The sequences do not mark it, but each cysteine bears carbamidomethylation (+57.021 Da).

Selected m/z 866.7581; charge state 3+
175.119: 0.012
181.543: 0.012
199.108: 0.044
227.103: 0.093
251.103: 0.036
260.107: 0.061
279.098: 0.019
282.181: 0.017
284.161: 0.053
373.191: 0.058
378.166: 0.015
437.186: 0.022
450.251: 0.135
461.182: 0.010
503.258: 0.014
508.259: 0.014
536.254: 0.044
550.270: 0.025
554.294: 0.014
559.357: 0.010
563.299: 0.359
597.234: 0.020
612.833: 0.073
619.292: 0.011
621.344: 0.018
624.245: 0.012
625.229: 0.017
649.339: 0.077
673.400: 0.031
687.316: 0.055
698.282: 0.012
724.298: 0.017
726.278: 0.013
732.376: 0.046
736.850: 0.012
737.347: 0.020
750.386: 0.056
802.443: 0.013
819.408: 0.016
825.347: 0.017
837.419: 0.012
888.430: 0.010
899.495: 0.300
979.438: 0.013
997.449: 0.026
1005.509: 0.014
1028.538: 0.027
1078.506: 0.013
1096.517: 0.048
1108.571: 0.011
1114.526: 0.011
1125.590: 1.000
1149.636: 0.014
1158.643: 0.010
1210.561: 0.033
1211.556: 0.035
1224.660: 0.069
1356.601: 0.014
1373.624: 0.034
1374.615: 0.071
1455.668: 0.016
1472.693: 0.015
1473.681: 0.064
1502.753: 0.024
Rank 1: VCLYLTSCVN(deam)YVPEPENSALLR
Match confidence: 0.90
Lower-ranked matches: VCLYLTSCVNYVPEPENSALLR picked at isotope +1 (confidence 0.05)
Deamidation and a 13C precursor both add about 1 Da.
PTMs: deamidation on N10; Chemical formula: C114H180N28O37S2; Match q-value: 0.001; Protein: 26S proteasome non-ATPase regulatory subunit 2 (PSMD2, Q13200); Position in protein: 229-250; Protein's organism: Homo sapiens; Neutral mass: 2597.252 Da; Stretches of unproven order: V1-C2, S18-L21
Ions assigned, assuming the first: 175.119 y1; 199.108 PE-CO internal; 227.103 PE internal; 251.103 N(deam)Y-CO internal; 260.107 b2; 279.098 N(deam)Y internal; 373.191 b3; 378.166 VN(deam)Y internal; 437.186 CLY internal; 450.251 y8(2+); 508.259 a4; 536.254 b4; 550.270 CLYL internal; 554.294 y10-H2O(2+); 559.357 y5; 563.299 y10(2+); 612.833 y11(2+); 621.344 a5; 649.339 b5; 673.400 y6; 732.376 b6-H2O; 750.386 b6; 802.443 y7; 819.408 b7-H2O; 837.419 b7; 899.495 y8; 979.438 b8-H2O; 997.449 b8; 1028.538 y9; 1078.506 b9-H2O; 1096.517 b9; 1108.571 y10-NH3; 1125.590 y10; 1211.556 b10; 1224.660 y11; 1356.601 b11-H2O; 1374.615 b11; 1455.668 b12-H2O; 1473.681 b12; 1502.753 y13

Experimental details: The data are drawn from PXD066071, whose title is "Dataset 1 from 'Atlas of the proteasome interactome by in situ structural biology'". Source organism: Homo sapiens. The sample: treatment: in situ SDA crosslinking with UV; fraction: SEC fraction 6. Peptides were produced with trypsin as the protease. The instrument used was Orbitrap Eclipse.